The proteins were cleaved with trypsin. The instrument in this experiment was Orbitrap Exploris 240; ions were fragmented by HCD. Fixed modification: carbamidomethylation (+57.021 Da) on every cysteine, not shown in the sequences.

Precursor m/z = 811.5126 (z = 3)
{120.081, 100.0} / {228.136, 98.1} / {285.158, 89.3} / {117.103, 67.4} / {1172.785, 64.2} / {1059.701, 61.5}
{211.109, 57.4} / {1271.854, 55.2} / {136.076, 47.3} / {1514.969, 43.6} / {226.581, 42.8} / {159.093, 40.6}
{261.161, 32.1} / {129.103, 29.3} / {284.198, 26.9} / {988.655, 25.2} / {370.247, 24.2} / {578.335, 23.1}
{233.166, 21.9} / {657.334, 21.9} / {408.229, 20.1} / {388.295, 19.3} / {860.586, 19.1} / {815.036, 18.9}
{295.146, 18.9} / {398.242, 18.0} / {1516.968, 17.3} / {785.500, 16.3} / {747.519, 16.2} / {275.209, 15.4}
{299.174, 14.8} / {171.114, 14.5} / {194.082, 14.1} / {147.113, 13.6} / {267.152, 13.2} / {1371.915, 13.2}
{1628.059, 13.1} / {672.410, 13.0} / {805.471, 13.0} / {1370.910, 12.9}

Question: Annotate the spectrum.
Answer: 147.11 y1 +K; 275.21 y2 +K; 388.30 y3 +L; 747.52 y6 +FLV; 988.66 y8 +QI; 1059.70 y9 +A; 1172.79 y10 +L; 1271.85 y11 +V; 1370.91 y12 +V; 1514.97 y14 +GS; 1628.06 y15 +L; 228.14 b2 +VQ; 285.16 b3 +G; 398.24 b4 +L; 805.47 b7 +LFF; 129.10 y1-H2O; 211.11 b2-NH3; 267.15 b3-H2O; 370.25 a4; 171.11 internal-GL; 233.17 internal-LF-CO; 261.16 internal-LF; 284.20 internal-GLL; 295.15 internal-FF; 299.17 internal-QGL; 408.23 internal-LFF; 120.08 immonium F; 1371.92 y12 iso1

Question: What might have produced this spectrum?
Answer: VQGLLFFLGSVVLAQIFLVLKK
Match probability: 99%
Other possibilities: none

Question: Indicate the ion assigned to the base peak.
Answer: m/z 120.081, ion immonium F, the immonium ion of phenylalanine.

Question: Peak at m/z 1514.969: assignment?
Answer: The ion y14 gives the peak at m/z 1514.969; it corresponds to the last 14 residues (GSVVLAQIFLVLKK), charge 1+.

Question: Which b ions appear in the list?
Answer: b2, b3, b4 and b7.

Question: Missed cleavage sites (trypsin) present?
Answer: Cleavage did not occur after K21; the total is 1.